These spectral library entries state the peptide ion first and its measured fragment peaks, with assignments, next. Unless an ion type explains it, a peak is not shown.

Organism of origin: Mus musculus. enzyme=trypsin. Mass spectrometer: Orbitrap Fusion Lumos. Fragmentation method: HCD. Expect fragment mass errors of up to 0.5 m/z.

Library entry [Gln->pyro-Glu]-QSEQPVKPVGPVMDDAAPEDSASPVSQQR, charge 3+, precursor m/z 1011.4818
456.12 16 b4
518.25 17 y4
565.77 10 b11^2
650.75 61 y12^2
714.27 30 y6
715.26 15 y6 iso1
801.33 25 y7
802.38 11 y7 iso1
872.33 17 y8
902.20 9 y17^2
976.36 17 b9
1033.41 13 b10
1074.41 9 y10
1191.55 11 y23^2
1229.45 18 b12
1300.53 100 y12
1732.74 33 b17
1733.71 30 b17 iso1
P(correct): 99%

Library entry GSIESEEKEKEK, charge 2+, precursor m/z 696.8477
147.20 23 y1
240.14 15 b3-18
258.04 17 b3
276.20 20 y2
387.22 15 b4
503.87 21 y8^2
568.25 34 y9^2
625.26 36 y10^2
661.35 18 y5
687.86 100 p-18^2
989.40 14 b9
1006.44 27 y8
1007.44 17 y8 iso1
1135.53 22 y9
P(correct): 99%